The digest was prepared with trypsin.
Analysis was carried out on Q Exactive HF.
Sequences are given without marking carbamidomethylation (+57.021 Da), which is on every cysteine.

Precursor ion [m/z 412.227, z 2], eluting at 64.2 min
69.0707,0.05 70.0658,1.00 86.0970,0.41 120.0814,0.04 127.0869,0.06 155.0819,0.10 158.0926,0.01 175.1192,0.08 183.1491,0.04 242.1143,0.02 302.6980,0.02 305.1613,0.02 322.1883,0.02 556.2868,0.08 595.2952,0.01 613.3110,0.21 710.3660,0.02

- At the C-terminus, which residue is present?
  Arginine (R).

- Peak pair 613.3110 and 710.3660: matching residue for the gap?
  gap=97.0550; residue=proline (P); residue mass=97.0528

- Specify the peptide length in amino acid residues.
  Residue count: 7.

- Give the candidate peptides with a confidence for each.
  1. IPGSFFR, near certain

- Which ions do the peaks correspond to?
  immonium P at 70.07, immonium L/I at 86.10, immonium F at 120.08, internal PG-CO at 127.09, internal PG at 155.08, y1-NH3 at 158.09, y1 at 175.12, a2 at 183.15, internal PGS at 242.11, y2-NH3 at 305.16, y2 at 322.19, y4 at 556.29, y5-H2O at 595.30, y5 at 613.31, y6 at 710.37

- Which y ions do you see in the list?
  y1, y2, y4, y5 and y6.